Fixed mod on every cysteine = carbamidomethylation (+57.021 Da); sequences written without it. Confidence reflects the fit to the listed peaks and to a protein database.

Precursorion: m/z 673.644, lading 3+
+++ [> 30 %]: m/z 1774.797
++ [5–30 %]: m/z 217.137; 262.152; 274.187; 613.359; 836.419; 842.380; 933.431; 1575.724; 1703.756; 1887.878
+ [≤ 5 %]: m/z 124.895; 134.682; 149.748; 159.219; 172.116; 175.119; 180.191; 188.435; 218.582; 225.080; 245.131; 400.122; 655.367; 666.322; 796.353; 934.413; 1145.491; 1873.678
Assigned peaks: 175.119 y1 | 262.152 y2 | 796.353 y7 | 933.431 y8 | 1145.491 y10 | 1703.756 y14 | 1774.797 y15 | 1887.878 y16 | 245.131 b2 | 217.137 a2
ID: MLAECIRPDHGYNAESR
P(correct): 0.99
Competing matches: none
Modified residues: only the fixed ones
Monoisotopic mass: 2017.9098 Da
Backbone bonds with an ion: 8 of 16

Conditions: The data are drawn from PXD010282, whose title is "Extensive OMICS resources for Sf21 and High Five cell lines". Species listed for the study: Spodoptera frugiperda and Trichoplusia ni. Experimental condition: strain: High Five; material: cells; extract: tryptic peptides, high pH reversed-phase prefractionated; method: MaxQuant Andromeda peak list, HCD FTMS. The digesting enzyme was trypsin. Note that fragments of known charge are reported as if singly charged.